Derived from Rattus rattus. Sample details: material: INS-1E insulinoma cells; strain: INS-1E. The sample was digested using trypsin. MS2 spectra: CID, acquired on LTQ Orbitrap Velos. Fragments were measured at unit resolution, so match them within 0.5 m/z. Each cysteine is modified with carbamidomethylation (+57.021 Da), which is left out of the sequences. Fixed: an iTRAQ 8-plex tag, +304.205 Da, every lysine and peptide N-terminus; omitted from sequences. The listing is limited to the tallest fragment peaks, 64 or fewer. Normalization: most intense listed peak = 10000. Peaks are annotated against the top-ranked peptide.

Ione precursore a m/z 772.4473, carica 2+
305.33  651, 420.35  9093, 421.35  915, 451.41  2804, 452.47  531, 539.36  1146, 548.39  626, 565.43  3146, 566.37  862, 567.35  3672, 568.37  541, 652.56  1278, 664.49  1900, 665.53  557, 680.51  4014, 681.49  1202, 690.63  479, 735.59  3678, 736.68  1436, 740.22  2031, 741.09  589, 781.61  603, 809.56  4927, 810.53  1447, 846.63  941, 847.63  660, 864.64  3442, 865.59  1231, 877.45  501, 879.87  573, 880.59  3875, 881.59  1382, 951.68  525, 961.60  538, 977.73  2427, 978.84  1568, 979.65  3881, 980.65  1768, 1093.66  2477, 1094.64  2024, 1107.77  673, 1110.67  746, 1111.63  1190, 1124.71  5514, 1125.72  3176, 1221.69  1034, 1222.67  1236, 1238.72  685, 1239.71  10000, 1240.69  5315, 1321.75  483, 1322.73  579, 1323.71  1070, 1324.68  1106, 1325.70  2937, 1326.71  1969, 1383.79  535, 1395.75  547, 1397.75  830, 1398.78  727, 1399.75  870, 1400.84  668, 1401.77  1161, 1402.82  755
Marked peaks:
  451.41 y1 +K
  565.43 y2 +N
  664.49 y3 +V
  735.59 y4 +A
  864.64 y5 +E
  977.73 y6 +L
  1124.71 y7 +F
  420.35 b1 +D
  567.35 b2 +F
  680.51 b3 +L
  809.56 b4 +E
  880.59 b5 +A
  979.65 b6 +V
  1093.66 b7 +N
  548.39 y2-17
  846.63 y5-18
  1107.77 y7-17
  961.60 b6-18
  539.36 a2
  652.56 a3
  781.61 a4
  951.68 a6
  421.35 b1+i
  452.47 y1+i
  566.37 y2+i
  568.37 b2+i
  665.53 y3+i
  681.49 b3+i
  736.68 y4+i
  810.53 b4+i
  865.59 y5+i
  881.59 b5+i
  978.84 y6+i
  980.65 b6+i
  1094.64 b7+i
  1125.72 y7+i
Best candidate: DFLEAVNK
Match confidence: confident
Not ruled out: none
Formula: C56[13C]14H114N16[15N]2O20
Calculated monoisotopic mass: 1542.8867 Da
Precursor error: -4.3 ppm
Matched intensity: 67%
Backbone bonds with an ion: 7 of 7
Source protein: 26S proteasome regulatory subunit 7 (Psmc2, Q63347)
Order not shown by the fragments: none